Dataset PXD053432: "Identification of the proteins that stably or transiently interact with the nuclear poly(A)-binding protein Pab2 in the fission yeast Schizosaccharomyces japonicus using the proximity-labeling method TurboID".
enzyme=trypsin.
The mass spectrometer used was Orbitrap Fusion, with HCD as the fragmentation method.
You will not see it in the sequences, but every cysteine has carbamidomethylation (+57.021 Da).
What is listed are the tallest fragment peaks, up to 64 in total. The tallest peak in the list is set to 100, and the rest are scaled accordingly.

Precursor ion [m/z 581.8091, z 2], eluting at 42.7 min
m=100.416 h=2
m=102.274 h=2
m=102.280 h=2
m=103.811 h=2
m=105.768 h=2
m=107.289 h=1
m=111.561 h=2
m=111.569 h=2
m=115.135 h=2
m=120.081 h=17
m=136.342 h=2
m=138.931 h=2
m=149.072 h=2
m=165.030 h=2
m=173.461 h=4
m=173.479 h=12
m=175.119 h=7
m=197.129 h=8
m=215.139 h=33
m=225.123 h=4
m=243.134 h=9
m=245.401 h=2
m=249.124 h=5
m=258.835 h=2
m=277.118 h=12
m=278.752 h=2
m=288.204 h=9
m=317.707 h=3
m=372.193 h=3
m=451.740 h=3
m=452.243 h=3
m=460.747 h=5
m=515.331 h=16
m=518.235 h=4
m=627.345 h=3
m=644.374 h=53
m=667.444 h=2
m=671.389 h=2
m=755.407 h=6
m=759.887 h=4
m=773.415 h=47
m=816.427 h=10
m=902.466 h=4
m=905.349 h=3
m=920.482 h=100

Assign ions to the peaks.
y(1) (175.119) | y(2) (288.204) | y(4) (515.331) | y(5) (644.374) | y(6) (773.415) | y(7) (920.482) | y(7)^2 (460.747) | b(2) (243.134) | y(5)-NH3 (627.345) | y(6)-H2O (755.407) | y(7)-H2O (902.466) | y(7)-H2O^2 (451.740) | b(2)-H2O (225.123) | b(3)-H2O (372.193) | a(2) (215.139) | int. FE-CO (249.124) | int. FE (277.118) | imm(F) (120.081) | y(7)-H2O^2+i (452.243)

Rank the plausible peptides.
EIFEENLIR, 99%